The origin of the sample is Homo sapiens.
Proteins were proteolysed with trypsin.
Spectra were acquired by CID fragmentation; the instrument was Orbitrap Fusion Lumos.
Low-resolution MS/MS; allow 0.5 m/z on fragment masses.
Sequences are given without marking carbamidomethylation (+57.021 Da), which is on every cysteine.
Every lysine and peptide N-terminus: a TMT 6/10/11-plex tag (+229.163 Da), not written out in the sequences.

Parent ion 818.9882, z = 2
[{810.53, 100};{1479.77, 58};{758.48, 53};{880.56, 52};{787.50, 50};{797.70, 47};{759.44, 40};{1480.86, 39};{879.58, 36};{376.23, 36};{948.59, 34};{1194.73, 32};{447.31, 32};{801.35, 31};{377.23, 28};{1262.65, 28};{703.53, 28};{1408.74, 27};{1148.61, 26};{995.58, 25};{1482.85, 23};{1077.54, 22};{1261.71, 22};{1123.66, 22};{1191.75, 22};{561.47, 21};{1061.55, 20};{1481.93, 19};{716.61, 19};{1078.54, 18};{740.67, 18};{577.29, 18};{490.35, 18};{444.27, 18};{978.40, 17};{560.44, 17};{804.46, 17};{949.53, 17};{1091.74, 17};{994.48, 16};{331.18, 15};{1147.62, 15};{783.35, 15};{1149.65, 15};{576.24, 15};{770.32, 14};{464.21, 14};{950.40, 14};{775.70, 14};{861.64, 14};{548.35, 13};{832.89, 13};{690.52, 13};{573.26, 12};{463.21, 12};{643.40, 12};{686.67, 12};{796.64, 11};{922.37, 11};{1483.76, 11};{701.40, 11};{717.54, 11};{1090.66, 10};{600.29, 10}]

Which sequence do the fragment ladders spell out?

The precursor ion at m/z 818.9882 carries charge 2+, so its neutral mass is 1635.962 Da.

y ions in order from the C-terminus, measured from water plus a proton (19.018):
y2 447.31: +428.29 = a gap consistent with A + K(+229.16)
y3 560.44: +113.13 = L/I
y? 716.61: +156.17 = a gap consistent with R, or G + V
y? 879.58: +162.97 = Y
y? 994.48: +114.90 = D
Interval from the last y ion to the full peptide (MH+): 642.49 = a gap of unknown composition

b series read N-terminus first; origin at a proton (1.007):
b1 331.18: +330.17 = T with the terminal +229.16
b2 444.27: +113.09 = L/I
b4 643.40: +199.13 = a gap consistent with A + Q
b5 758.48: +115.08 = D
b7 978.40: +219.92 = a gap consistent with G + Y
b8 1077.54: +99.14 = V
Difference between MH+ less water and the last b ion: 541.42 = a gap of unknown composition

From b 978.40, y 716.61 and the neutral mass: 57.03 = G

Partial sequence: TL(199.13 Da)DYGVL(428.29 Da). Any L could be I.

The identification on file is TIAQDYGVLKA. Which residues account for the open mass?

AQ weighs 199.096, for the gap of 199.13.
K(+229.16)A weighs 428.295, for the gap of 428.29.
Peptide mass: 1635.960 Da (calculated).

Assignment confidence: 99%
Peak annotations: 447.31 = y2, 560.44 = y3, 716.61 = y5, 879.58 = y6, 994.48 = y7, 331.18 = b1, 444.27 = b2, 643.40 = b4, 758.48 = b5, 978.40 = b7, 1077.54 = b8, 717.54 = y5 M+1, 1078.54 = b8 M+1